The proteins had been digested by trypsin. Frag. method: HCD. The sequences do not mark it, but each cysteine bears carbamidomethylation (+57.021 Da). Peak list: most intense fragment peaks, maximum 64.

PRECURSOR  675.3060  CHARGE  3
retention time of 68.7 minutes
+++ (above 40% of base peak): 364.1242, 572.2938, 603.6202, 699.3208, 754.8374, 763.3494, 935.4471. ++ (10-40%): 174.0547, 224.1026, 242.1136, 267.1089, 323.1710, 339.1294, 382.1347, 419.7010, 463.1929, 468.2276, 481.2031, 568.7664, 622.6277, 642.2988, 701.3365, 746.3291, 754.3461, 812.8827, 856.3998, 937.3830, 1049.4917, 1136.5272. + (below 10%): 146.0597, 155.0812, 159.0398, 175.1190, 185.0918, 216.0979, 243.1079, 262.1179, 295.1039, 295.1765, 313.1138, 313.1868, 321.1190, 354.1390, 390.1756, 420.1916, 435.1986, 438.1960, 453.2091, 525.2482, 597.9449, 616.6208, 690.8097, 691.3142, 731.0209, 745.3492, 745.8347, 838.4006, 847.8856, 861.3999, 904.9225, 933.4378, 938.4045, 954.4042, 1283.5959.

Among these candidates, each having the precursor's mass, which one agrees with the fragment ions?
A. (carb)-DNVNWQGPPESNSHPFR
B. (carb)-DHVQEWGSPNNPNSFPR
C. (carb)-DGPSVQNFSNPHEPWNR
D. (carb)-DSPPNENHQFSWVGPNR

The answer is (carb)-DGPSVQNFSNPHEPWNR, option C. Looking at matched b and y ions, we get 4 for A, 4 for B, 21 for C and 3 for D.

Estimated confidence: very strong
Marked peaks:
y(12)-NH3 2+: 754.84
y(12) 2+: 763.35
y(4): 572.29
y(7): 935.45
y(15) 3+: 603.62
y(11) 2+: 699.32
y(12)-H2O 2+: 754.35
y(14) 2+: 856.40
y(13) 2+: 812.88
b(4)-H2O: 382.13
y(16) 3+: 622.63
y(7) 2+: 468.23
y(10) 2+: 642.30
y(5): 701.34
y(9) 2+: 568.77
b(5)-H2O: 481.20
internal NFSN: 463.19
internal GPS-H2O: 224.10
y(9): 1136.53
internal GPS: 242.11
y(6) 2+: 419.70
y(8): 1049.49
internal HE: 267.11
y(14)-NH3 2+: 847.89
y(1): 175.12
internal GP: 155.08
y(6): 838.40
internal QN: 243.11
y(16) 2+: 933.44
y(11)-NH3 2+ iso1: 691.31
y(15) 2+: 904.92
y(11)-NH3 2+: 690.81
b(3): 313.11
b(3)-H2O: 295.10
internal QNF: 390.18
b(1): 159.04
internal NF: 262.12
internal PS: 185.09
y(10): 1283.60
y(8) 2+: 525.25